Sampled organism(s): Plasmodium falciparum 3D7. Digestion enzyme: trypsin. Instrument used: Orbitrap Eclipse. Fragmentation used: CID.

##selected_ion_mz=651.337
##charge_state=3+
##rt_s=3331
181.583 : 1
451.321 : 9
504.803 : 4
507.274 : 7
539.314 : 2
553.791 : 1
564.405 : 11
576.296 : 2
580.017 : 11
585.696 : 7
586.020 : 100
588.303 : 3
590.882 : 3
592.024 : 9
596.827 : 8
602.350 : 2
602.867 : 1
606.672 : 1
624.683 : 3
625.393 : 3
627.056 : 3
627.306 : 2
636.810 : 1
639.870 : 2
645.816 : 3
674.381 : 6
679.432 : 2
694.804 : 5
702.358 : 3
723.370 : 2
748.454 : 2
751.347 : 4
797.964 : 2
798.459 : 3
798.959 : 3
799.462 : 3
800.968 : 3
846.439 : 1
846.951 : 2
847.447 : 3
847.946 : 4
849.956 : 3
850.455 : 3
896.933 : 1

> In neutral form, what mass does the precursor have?
1950.989 Da, from (m/z − 1.00728) × 3.

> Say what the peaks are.
451.321 is y1 | 564.405 is y2 | 679.432 is y3 | 846.439 is y4 | 639.870 is y5^2 | 723.370 is y6^2 | 507.274 is b2 | 553.791 is b4^2 | 694.804 is b6^2 | 751.347 is b7^2 | 748.454 is y4-98 | 590.882 is y5-98^2 | 674.381 is y6-98^2 | 576.296 is b3-98 | 504.803 is b4-98^2 | 588.303 is b5-98^2 | 645.816 is b6-98^2 | 702.358 is b7-98^2

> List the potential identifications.
[+304.2071]-SDS[+79.9663]K[+304.2071]S[+79.9663]DIK[+304.2071]
Reliability: 0.99

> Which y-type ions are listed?
y1, y2, y3, y4, y5 and y6.